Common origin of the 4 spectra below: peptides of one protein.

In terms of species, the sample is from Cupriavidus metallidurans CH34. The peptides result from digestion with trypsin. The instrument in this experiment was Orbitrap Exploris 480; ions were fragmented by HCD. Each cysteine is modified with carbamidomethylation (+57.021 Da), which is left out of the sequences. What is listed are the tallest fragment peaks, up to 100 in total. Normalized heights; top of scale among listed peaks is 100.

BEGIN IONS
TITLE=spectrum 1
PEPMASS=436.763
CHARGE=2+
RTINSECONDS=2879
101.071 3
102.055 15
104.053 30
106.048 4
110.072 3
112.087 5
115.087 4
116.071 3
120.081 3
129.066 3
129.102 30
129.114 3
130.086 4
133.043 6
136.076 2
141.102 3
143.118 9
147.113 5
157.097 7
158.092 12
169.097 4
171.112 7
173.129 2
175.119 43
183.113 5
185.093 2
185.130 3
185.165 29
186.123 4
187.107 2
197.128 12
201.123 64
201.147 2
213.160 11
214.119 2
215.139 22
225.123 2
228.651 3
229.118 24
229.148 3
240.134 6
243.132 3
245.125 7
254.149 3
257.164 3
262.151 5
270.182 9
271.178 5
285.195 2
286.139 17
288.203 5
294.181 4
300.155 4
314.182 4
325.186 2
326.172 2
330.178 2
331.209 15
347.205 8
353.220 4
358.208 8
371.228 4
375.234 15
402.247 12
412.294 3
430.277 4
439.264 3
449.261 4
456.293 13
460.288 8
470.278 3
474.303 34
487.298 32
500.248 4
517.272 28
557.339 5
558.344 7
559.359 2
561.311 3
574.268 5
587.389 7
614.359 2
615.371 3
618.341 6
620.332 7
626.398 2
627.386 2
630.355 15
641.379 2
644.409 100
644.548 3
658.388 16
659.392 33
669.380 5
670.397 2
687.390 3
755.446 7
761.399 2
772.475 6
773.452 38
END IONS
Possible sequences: {"VEGIVLSR": 0.99}
Labelled peaks: 644.409 is y6, 201.123 is a2, 175.119 is y1, 773.452 is y7, 474.303 is y4, 185.165 is internal IV-CO, 229.118 is b2, 286.139 is b3, 102.055 is immonium E, 375.234 is y3, 456.293 is y4-H2O, 158.092 is y1-NH3, 213.160 is internal IV, 143.118 is internal GI-CO, 270.182 is internal GIV, 358.208 is y3-NH3, 755.446 is y7-H2O, 171.112 is internal GI, 587.389 is y5, 245.125 is y2-NH3, 262.151 is y2, 112.087 is immonium R-NH3, 300.155 is internal EGI, 228.651 is y4-H2O^2, 129.114 is immonium R, 626.398 is y6-H2O, 627.386 is y6-NH3, 285.195 is y5-H2O^2

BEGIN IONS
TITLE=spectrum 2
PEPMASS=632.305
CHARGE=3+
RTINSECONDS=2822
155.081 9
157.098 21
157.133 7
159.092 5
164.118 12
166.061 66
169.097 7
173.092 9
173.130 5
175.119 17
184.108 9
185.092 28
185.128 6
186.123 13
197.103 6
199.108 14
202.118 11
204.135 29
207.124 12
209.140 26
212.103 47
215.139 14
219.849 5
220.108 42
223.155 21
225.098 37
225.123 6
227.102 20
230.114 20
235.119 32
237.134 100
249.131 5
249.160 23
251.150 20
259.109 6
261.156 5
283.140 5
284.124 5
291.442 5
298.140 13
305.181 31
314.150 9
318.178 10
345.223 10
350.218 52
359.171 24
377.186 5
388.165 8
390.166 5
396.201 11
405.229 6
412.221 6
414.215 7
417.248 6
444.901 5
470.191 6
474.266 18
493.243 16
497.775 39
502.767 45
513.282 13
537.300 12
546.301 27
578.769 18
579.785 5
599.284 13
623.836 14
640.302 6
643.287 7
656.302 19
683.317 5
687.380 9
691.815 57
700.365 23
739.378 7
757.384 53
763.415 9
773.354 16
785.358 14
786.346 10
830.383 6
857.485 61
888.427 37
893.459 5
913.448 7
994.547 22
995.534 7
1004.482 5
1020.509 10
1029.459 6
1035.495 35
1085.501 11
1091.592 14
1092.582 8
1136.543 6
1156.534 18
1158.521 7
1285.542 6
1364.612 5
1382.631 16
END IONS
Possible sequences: {"VHLYPEAGDKEYGMTGK": 0.99}
Labelled peaks: 237.134 is b2, 691.815 is y13^2, 350.218 is b3, 305.181 is y3, 204.135 is y2, 209.140 is a2, 656.302 is y6, 1156.534 is y11, 578.769 is y11^2, 493.243 is y5, 1382.631 is y13, 773.354 is y14^2, 785.358 is y7, 599.284 is y16^3, 513.282 is b4, 298.140 is internal PEA, 186.123 is y2-H2O, 1085.501 is y10, 414.215 is internal HLY, 739.378 is b6, 913.448 is y8, 643.287 is y12^2, 470.191 is internal PEAGD, 1364.612 is y13-H2O, 390.166 is internal YPE

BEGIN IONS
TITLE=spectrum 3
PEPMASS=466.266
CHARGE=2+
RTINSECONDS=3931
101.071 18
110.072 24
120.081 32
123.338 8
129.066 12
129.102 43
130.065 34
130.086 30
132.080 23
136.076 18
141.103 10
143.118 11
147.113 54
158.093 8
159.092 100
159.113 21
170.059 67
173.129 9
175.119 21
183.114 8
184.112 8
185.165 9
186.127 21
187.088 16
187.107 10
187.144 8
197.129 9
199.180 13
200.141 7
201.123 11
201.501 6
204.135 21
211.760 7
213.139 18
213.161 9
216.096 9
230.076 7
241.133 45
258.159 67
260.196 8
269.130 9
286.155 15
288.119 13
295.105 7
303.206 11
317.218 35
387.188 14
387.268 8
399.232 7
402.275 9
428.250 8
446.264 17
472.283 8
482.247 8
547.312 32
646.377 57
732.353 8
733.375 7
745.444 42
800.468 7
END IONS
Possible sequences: {"WVVTEGLK": 0.99}
Labelled peaks: 159.092 is immonium W, 258.159 is a2, 646.377 is y6, 147.113 is y1, 129.102 is y1-H2O, 745.444 is y7, 317.218 is y3, 547.312 is y5, 130.086 is y1-NH3, 446.264 is y4, 286.155 is b2, 387.188 is internal VTEG, 288.119 is internal TEG, 260.196 is y2, 428.250 is y4-H2O

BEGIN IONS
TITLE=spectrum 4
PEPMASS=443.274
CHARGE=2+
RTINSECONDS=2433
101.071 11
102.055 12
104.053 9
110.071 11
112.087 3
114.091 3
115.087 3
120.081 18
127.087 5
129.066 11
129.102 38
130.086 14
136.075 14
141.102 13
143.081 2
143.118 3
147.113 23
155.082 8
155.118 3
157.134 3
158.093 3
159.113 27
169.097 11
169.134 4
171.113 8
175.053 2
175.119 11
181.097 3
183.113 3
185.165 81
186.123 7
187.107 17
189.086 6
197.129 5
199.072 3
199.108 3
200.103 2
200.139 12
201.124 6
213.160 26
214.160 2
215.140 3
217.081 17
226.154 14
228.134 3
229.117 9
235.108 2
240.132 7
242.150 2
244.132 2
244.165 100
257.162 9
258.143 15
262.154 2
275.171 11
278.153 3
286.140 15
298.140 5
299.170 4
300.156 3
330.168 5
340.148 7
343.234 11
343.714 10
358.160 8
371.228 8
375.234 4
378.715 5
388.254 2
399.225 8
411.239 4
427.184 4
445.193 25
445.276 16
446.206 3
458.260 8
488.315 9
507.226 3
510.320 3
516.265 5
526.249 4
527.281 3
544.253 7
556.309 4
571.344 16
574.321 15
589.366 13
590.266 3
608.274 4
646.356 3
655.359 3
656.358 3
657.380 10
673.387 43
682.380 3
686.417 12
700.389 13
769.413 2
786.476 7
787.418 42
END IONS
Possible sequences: {"VIVEGLQK": 0.99}
Labelled peaks: 185.165 is a2, 673.387 is y6, 129.102 is y1-H2O, 213.160 is b2, 147.113 is y1, 445.276 is y4, 574.321 is y5, 258.143 is y2-NH3, 286.140 is internal VEG, 130.086 is y1-NH3, 102.055 is immonium E, 275.171 is y2, 101.071 is immonium Q, 257.162 is y2-H2O, 371.228 is y3-NH3, 399.225 is internal IVEG, 786.476 is y7, 299.170 is internal GLQ, 556.309 is y5-H2O, 656.358 is y6-NH3, 300.156 is internal EGL, 388.254 is y3
Another precursor seems to contribute: VSELDVPK (2+), giving 187.107 is b2, 244.165 is y2, 343.234 is y3, 458.260 is y4, 571.344 is y5, 700.389 is y6, 787.418 is y7

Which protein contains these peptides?
Multidrug efflux system (acrA, Q1LHB6).

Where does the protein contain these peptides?
VEGIVLSR (69-76), VHLYPEAGDKEYGMTGK (241-257), WVVTEGLK (344-351), VIVEGLQK (356-363).

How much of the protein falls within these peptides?
41 of its 415 residues (10%).